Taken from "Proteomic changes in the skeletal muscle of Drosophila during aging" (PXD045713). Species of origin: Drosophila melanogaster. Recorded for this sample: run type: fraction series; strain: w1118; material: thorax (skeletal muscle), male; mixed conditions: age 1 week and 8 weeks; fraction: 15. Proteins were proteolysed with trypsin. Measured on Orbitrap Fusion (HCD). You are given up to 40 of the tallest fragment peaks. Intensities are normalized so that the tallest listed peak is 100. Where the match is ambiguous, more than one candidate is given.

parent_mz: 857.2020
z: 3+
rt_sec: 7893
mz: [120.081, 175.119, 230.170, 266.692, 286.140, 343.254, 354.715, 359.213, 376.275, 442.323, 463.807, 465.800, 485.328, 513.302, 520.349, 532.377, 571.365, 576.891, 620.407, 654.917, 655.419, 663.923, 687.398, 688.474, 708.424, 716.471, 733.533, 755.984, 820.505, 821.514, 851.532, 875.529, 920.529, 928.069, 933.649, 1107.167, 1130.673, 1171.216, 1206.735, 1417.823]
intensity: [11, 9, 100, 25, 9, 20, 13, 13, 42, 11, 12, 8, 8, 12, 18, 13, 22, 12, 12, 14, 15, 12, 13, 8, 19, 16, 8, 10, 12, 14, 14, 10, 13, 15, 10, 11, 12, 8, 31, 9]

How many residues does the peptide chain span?
Peptide length = 17 residues.

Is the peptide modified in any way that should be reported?
Yes. Modification(s): a TMT 6/10/11-plex tag on the N-terminus, a TMT 6/10/11-plex tag on K2 and a TMT 6/10/11-plex tag on K17.

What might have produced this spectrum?
[+229.1629]-EK[+229.1629]PIIISSIAELLGDRK[+229.1629]
Confidence in the match: 99%

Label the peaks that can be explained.
230.170 [whole tag], 376.275 [y1], 266.692 [y2++], 520.349 [b5++], 716.471 [b2], 655.419 [b8-H2O++ iso1], 654.917 [b8-H2O++], 851.532 [parent-NH3+++], 532.377 [y2], 687.398 [y4-NH3], 359.213 [b1], 463.807 [b4++], 576.891 [b6++], 620.407 [b7++], 663.923 [b8++], 820.505 [b11++], 1130.673 [y8], 755.984 [b10++], 286.140 [internal-LGD], 1417.823 [y11], 465.800 [y6++], 688.474 [a2]